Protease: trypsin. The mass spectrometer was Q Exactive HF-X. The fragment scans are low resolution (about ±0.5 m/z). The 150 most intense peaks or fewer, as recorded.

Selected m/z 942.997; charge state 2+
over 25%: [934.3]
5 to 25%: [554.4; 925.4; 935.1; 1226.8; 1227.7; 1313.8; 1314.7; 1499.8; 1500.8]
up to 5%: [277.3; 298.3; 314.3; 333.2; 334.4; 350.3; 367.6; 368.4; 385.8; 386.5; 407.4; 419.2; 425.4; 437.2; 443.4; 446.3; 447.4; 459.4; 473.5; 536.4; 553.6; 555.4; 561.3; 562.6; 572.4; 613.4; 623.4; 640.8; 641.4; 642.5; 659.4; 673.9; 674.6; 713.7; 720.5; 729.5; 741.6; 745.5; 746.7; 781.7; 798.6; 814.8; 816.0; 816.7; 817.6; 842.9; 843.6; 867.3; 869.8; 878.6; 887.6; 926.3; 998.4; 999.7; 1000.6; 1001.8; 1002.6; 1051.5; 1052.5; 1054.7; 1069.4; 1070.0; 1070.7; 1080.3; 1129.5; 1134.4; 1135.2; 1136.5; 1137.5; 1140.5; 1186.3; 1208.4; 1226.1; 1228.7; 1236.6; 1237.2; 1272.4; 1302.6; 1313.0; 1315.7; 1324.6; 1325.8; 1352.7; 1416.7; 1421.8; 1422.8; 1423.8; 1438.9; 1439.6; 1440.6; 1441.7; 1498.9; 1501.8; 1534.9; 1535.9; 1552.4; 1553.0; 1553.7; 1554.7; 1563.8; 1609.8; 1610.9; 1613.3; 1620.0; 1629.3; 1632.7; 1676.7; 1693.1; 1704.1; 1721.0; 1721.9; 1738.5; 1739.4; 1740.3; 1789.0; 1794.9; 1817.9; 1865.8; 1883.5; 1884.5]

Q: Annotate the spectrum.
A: y3 = 446.3 | y4 = 561.3 | y6 = 745.5 | y7 = 816.7 | y8 = 887.6 | y11 = 1226.8 | y12 = 1313.8 | y13 = 1499.8 | y15++ = 842.9 | y16++ = 878.6 | b6 = 659.4 | b14 = 1439.6 | b5-H2O = 554.4 | b6-H2O = 641.4 | p-H2O++ = 934.3 | y3 iso1 = 447.4 | b6-H2O iso1 = 642.5 | y6 iso1 = 746.7 | y7 iso1 = 817.6 | y11 iso1 = 1227.7 | y12 iso1 = 1314.7 | b14 iso1 = 1440.6 | y13 iso1 = 1500.8

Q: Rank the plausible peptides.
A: EAGKWSPELAAALDLWK (very strong, 99%)

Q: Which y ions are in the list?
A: y3, y4, y6, y7, y8, y11, y12, y13, y15 and y16.